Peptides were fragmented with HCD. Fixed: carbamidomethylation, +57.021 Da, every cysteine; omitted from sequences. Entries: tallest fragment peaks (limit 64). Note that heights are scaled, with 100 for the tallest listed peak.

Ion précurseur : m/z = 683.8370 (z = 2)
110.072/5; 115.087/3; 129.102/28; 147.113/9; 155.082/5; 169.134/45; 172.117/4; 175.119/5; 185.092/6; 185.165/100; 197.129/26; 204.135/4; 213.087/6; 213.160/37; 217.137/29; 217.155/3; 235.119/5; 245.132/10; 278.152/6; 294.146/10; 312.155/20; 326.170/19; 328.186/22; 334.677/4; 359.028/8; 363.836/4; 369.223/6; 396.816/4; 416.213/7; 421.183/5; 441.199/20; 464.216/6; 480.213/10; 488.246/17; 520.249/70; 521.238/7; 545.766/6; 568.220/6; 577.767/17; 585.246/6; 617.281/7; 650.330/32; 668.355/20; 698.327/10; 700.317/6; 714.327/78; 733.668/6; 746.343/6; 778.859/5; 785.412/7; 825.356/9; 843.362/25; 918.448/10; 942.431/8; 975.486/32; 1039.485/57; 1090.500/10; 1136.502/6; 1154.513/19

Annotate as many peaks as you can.
147.113	y1 +K
294.146	y2 +M[+15.9949]
480.213	y4 +GE
617.281	y5 +H
714.327	y6 +P
843.362	y7 +E
942.431	y8 +V
1039.485	y9 +P
520.249	y9++
1154.513	y10 +D
577.767	y10++
213.160	b2 +IV
328.186	b3 +D
129.102	y1-H2O
416.213	y4-CH4SO
825.356	y7-H2O
975.486	y9-CH4SO
488.246	y9-CH4SO++
1136.502	y10-H2O
185.165	a2
169.134	internal PV-CO
185.092	internal DP-CO
197.129	internal PV
213.087	internal DP
235.119	internal PH
312.155	internal VDP
326.170	internal PVE
421.183	internal EPHG
441.199	internal DPVE
568.220	internal PHGEM[+15.9949]
110.072	Imm-H

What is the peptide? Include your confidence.
IVDPVEPHGEM[+15.9949]K
Probability correct: 99%

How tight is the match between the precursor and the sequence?
We calculate m/z 683.8372, so the error is -0.3 ppm.